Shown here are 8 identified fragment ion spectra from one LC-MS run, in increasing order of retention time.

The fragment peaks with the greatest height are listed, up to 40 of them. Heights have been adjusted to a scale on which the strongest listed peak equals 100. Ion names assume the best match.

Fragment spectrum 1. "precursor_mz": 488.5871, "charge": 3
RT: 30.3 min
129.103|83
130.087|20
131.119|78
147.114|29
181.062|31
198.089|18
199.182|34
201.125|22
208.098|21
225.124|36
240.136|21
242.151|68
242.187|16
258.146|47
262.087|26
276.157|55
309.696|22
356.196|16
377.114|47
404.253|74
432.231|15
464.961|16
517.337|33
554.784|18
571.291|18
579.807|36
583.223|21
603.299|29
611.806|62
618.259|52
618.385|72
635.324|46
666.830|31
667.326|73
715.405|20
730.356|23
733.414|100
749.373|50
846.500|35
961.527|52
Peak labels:
147.114  y1
276.157  y2
404.253  y3
517.337  y4
618.385  y5
309.696  y5²⁺
733.414  y6
846.500  y7
961.527  y8
554.784  y9²⁺
611.806  y10²⁺
242.151  b2
356.196  b3
618.259  b5
129.103  y1-H2O
130.087  y1-NH3
258.146  y2-H2O
715.405  y6-H2O
579.807  y10-CH4SO²⁺
603.299  y10-NH3²⁺
666.830  y11-H2O²⁺
667.326  y11-NH3²⁺
225.124  b2-NH3
242.187  internal IK
262.087  internal NM[+15.9949]
377.114  internal NM[+15.9949]D
Leading candidate: LQNM[+15.9949]DLDTIKEK
Estimated probability: 0.99
Modified residues: oxidation on M4; Precursor mass error: +3.9 ppm; Matched intensity: 73%; Residues the ladder does not order: L1-Q2

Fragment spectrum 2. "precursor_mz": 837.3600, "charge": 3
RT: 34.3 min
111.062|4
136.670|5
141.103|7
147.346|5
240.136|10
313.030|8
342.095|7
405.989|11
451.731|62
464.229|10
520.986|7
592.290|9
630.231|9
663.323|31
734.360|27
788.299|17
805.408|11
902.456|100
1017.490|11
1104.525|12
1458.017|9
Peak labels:
464.229  y4
592.290  y5
663.323  y6
734.360  y7
805.408  y8
902.456  y9
451.731  y9²⁺
1017.490  y10
1104.525  y11
240.136  internal PAA
Leading candidate: GFGGGSEENKEEGGASDPAAAQGMTR
Estimated probability: 0.90
Modified residues: none; Precursor mass error: -7.7 ppm; Matched intensity: 76%; Residues the ladder does not order: G1-A15, G23-R26

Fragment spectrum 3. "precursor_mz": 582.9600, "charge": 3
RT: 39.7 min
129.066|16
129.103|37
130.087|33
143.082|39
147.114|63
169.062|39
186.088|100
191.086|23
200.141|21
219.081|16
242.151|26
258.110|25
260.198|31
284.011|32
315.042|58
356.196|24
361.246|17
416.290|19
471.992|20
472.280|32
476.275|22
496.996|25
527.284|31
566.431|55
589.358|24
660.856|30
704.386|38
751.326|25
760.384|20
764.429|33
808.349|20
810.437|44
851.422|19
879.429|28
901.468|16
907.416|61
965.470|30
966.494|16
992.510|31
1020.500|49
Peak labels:
147.114  y1
260.198  y2
361.246  y3
476.275  y4
589.358  y5
704.386  y6
851.422  y7
965.470  y8
186.088  b2
129.103  y1-H2O
130.087  y1-NH3
901.468  y8-CH4SO
169.062  b2-NH3
879.429  b8-NH3
356.196  internal IQN
Leading candidate: GQIQNLQNM[+15.9949]DLDTIK
Estimated probability: 0.90
Modified residues: oxidation on M9; Precursor mass error: -2.1 ppm; Matched intensity: 40%; Residues the ladder does not order: G1-Q2, I3-Q7

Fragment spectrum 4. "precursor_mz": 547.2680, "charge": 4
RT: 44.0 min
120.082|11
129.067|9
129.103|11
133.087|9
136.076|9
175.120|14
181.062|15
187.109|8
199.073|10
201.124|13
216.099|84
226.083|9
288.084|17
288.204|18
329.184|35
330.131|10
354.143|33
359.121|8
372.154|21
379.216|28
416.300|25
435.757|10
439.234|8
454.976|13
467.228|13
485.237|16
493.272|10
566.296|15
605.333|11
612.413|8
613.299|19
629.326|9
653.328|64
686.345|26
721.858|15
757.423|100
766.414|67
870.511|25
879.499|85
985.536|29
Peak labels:
416.300  y3
757.423  y6
379.216  y6²⁺
870.511  y7
435.757  y7²⁺
985.536  y8
493.272  y8²⁺
329.184  y8³⁺
686.345  y12²⁺
721.858  y13²⁺
372.154  b3
485.237  b4
613.299  b5
129.103  y1-H2O
226.083  b2-H2O
354.143  b3-H2O
467.228  b4-H2O
216.099  a2
129.067  internal AG
288.084  internal GDD
330.131  internal DDV
359.121  internal AGDD
Leading candidate: ENQIQMAGDDVDLPEDLRK
Estimated probability: 0.99
Modified residues: none; Precursor mass error: +4.9 ppm; Matched intensity: 59%; Residues the ladder does not order: E1-Q3, G8-V11, P14-D16, L17-K19

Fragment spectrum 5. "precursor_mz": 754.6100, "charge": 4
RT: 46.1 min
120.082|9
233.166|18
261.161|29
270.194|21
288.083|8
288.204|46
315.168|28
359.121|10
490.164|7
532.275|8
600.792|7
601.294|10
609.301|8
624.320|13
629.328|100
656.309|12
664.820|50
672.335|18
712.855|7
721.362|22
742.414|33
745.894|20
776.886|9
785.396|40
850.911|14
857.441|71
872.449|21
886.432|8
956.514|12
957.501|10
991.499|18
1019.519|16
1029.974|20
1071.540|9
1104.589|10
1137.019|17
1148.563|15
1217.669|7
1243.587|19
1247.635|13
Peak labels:
288.204  y2
532.275  y4
629.328  y5
315.168  y5²⁺
742.414  y6
857.441  y7
956.514  y8
1071.540  y9
1243.587  y11
270.194  b2
600.792  b10²⁺
664.820  b11²⁺
721.362  b12²⁺
785.396  b13²⁺
850.911  b14²⁺
886.432  b15²⁺
1029.974  b18²⁺
1137.019  b20²⁺
656.309  b11-NH3²⁺
712.855  b12-NH3²⁺
776.886  b13-NH3²⁺
288.083  internal GDD
359.121  internal DEN
490.164  internal MDEN
601.294  b10²⁺ isotope
Leading candidate: RLPKSEMDENQIQMAGDDVDLPEDLR with an M+1 precursor
Estimated probability: 0.90
Modified residues: none; Matched intensity: 72%; Residues the ladder does not order: R1-L2, P3-N10, G16-D17, E23-D24, L25-R26

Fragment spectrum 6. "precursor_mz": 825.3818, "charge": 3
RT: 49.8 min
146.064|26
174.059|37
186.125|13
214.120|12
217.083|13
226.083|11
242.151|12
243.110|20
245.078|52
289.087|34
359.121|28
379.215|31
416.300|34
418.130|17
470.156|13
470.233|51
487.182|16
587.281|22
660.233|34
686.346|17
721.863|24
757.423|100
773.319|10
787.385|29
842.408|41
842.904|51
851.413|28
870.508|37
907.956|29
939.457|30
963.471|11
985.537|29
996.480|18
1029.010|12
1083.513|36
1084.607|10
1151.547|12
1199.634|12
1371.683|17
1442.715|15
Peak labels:
416.300  y3
757.423  y6
379.215  y6²⁺
870.508  y7
985.537  y8
1084.607  y9
1199.634  y10
1371.683  y12
686.346  y12²⁺
1442.715  y13
721.863  y13²⁺
787.385  y14²⁺
851.413  y15²⁺
907.956  y16²⁺
1029.010  y18²⁺
174.059  b1
289.087  b2
418.130  b3
660.233  b5
773.319  b6
842.408  y15-H2O²⁺
842.904  y15-NH3²⁺
963.471  y17-NH3²⁺
146.064  a1
217.083  internal DE-CO
242.151  internal QI
243.110  internal NQ
245.078  internal DE
359.121  internal DEN
487.182  internal DENQ
Leading candidate: [+42.0106]-MDENQIQMAGDDVDLPEDLRK
Estimated probability: 0.99
Modified residues: acetylation on the N-terminus; Precursor mass error: +5.4 ppm; Matched intensity: 79%; Residues the ladder does not order: N4-Q5, G10-D11, P16-D18, L19-K21

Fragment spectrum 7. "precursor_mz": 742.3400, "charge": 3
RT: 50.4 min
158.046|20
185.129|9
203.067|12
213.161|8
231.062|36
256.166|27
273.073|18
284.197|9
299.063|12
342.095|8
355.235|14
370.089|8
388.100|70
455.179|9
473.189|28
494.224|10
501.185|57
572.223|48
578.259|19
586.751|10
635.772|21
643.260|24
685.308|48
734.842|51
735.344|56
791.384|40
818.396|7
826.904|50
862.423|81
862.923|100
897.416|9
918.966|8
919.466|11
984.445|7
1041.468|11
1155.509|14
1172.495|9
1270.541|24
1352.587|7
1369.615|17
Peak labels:
158.046  b1
273.073  b2
388.100  b3
501.185  b4
572.223  b5
643.260  b6
1352.587  y14-H2O
818.396  y17-H2O²⁺
370.089  b3-H2O
473.189  a4
185.129  internal IA
203.067  internal DD-CO
213.161  internal LV
231.062  internal DD
256.166  internal IAA
284.197  internal ALV
355.235  internal AALV
Leading candidate: [+42.0106]-DDDIAALVVDNGSGMC[+57.0215]KAGFAG
Estimated probability: 0.90
Modified residues: acetylation on the N-terminus and carbamidomethylation on C16; Precursor mass error: +9.2 ppm; Matched intensity: 39%; Residues the ladder does not order: L7-G22

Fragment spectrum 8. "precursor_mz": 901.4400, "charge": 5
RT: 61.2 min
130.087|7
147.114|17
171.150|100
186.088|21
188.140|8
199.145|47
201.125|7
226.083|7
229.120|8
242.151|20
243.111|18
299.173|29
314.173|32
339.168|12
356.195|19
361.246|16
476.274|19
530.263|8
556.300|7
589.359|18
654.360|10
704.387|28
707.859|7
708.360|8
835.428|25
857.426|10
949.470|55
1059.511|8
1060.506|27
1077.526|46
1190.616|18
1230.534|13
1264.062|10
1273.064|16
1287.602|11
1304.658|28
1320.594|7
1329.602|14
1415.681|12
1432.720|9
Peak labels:
147.114  y1
361.246  y3
476.274  y4
589.359  y5
704.387  y6
835.428  y7
949.470  y8
1077.526  y9
1190.616  y10
1304.658  y11
1432.720  y12
130.087  y1-NH3
1059.511  y9-H2O
1060.506  y9-NH3
530.263  y9-H2O²⁺
1415.681  y12-NH3
707.859  y12-H2O²⁺
857.426  y15-NH3²⁺
186.088  internal GQ
201.125  internal SI
229.120  internal DL
242.151  internal QI
243.111  internal QN
299.173  internal LGQ
356.195  internal IQN
708.360  y12-H2O²⁺ isotope
Leading candidate: LPEDLRKM[+15.9949]VDEDQEEEEDKDSILGQIQNLQNMDLDTIK
Estimated probability: 0.90
Modified residues: oxidation on M8; Precursor mass error: +7.1 ppm; Matched intensity: 62%; Residues the ladder does not order: L1-I26, T36-I37

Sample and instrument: This sample is of Homo sapiens origin. Spectra were acquired by HCD fragmentation.